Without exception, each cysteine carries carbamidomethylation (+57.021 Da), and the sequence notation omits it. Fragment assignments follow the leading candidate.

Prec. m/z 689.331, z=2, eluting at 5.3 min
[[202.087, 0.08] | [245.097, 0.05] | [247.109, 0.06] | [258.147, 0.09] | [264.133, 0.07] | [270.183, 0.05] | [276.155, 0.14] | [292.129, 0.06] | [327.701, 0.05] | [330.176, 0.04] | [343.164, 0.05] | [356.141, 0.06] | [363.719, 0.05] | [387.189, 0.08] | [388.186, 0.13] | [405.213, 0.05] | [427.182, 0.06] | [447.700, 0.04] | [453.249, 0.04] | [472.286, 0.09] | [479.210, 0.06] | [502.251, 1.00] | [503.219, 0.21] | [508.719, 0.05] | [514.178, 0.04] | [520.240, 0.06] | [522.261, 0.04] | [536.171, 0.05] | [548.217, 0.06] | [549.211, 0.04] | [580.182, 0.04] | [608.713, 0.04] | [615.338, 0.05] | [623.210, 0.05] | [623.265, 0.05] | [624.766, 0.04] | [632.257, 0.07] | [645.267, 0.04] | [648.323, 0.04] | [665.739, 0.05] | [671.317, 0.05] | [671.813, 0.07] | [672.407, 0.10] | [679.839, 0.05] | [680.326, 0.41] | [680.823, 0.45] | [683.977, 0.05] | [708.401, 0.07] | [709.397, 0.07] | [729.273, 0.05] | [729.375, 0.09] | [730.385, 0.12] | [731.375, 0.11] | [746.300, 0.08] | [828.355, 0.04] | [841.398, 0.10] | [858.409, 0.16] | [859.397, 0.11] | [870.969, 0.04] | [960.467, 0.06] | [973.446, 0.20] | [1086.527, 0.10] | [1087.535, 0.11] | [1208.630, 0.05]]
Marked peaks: 258.147 = y2-H2O; 264.133 = a2; 276.155 = y2; 292.129 = b2; 387.189 = y3-H2O; 388.186 = b3-NH3; 405.213 = b3; 502.251 = y4; 503.219 = b4-NH3; 520.240 = b4; 615.338 = y5; 632.257 = b5-NH3; 680.326 = p-H2O²⁺; 680.823 = p-NH3²⁺; 729.375 = y6; 746.300 = b6-NH3; 841.398 = y7-NH3; 858.409 = y7; 1086.527 = y9; 1087.535 = y9 isotope
Best match: QYLDENIPEEK
Match probability: 99%
Formula: C60H92N14O23
Calculated mass: 1376.6460 Da
Intensity explained: 57%
Bonds covered: 7 of 10
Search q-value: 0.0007
Precursor neutral mass: 1376.647 Da
Order not fixed by the main ion series: Q1-Y2, P8-E9, E10-K11

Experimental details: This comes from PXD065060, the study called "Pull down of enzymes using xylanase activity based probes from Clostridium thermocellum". The analysed material came from Acetivibrio thermocellus DSM 2360. The protein sample was treated with trypsin for digestion. These spectra were measured on timsTOF HT.